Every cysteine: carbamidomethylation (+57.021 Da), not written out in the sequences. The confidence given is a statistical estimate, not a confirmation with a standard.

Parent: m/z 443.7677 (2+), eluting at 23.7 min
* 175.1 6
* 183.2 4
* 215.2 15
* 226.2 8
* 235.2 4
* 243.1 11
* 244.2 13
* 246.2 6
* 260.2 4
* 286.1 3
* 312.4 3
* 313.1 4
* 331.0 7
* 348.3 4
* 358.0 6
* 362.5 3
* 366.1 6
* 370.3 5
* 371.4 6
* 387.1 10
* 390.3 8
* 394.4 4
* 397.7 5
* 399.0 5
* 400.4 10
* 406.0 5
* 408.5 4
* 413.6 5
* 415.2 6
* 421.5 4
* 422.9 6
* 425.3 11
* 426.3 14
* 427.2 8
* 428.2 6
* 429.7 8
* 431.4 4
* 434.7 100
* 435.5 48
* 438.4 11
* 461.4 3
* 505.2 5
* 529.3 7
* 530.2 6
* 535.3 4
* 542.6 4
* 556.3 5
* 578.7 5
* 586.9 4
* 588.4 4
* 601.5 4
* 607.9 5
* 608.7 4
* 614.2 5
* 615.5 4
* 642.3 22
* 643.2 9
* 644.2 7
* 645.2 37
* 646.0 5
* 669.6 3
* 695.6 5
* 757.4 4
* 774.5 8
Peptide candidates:
#1 ELSRRPK selected as M+1 | 0.15
#2 ELDELK(+6.02)K(+6.02) | 0.10
More than one peptide fits the precursor and some of the fragments.
Annotated peaks under the best match: y2 244.2 | y3 400.4 | y4 556.3 | b2 243.1 | b5 642.3 | a2 215.2 | parent-H2O++ 434.7 | b5 isotope 643.2

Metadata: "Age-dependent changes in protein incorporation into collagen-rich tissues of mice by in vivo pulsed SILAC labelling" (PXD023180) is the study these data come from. The sample is from Mus musculus. Sample conditions: treatment: pulsed SILAC heavy lysine diet. The digest was prepared with trypsin. How were the ions fragmented? By CID. Fragment masses are of low resolution, good to about 0.5 m/z.